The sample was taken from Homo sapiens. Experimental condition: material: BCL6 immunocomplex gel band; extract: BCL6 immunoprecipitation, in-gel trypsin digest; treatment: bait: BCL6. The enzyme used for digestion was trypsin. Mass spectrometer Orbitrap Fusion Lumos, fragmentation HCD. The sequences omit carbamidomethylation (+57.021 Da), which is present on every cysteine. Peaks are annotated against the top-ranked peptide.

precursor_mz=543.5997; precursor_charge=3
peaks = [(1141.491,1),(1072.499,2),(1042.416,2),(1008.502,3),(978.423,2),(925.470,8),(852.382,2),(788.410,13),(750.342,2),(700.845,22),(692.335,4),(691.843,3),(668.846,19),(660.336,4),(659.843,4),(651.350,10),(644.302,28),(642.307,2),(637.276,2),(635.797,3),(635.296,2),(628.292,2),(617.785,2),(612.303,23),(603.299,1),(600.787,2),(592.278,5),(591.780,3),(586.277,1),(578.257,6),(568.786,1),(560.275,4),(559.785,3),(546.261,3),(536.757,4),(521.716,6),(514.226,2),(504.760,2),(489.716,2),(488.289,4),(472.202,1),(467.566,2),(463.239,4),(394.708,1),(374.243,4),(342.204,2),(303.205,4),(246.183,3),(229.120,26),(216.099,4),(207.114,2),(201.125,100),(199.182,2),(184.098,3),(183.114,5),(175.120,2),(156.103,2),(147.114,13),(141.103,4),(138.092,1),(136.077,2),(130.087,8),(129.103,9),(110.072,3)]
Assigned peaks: 147.114: y1+ +K, 246.183: y2+ +V, 303.205: y3+ +G, 374.243: y4+ +A, 488.289: y5+ +N, 651.350: y6+ +Y, 788.410: y7+ +H, 394.708: y7++, 925.470: y8+ +H, 463.239: y8++, 1072.499: y9+ +M[Oxidation], 536.757: y9++, 600.787: y10++ +Q, 644.302: y11++ +S, 700.845: y12++ +L, 467.566: y12+++, 229.120: b2+ +DL, 342.204: b3+ +L, 129.103: y1-H2O+, 130.087: y1-NH3+, 1008.502: y9-CH4SO+, 504.760: y9-CH4SO++, 568.786: y10-CH4SO++, 592.278: y10-NH3++, 612.303: y11-CH4SO++, 635.296: y11-H2O++, 668.846: y12-CH4SO++, 691.843: y12-H2O++, 692.335: y12-NH3++, 201.125: a2+, 216.099: int(SQ), 110.072: imm(H), 136.077: imm(Y), 635.797: y11-H2O++ M+1
Candidates: {"DLLSQM[Oxidation]HHYNAGVK": "99%"}
Modifications: oxidation on M6
Chemical formula: C70H109N21O22S
Calculated mass: 1627.7777 Da
Precursor error: -0.2 ppm
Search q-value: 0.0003
Source protein: Testis-expressed protein 10 (TEX10, Q9NXF1)
Neutral mass: 1627.777 Da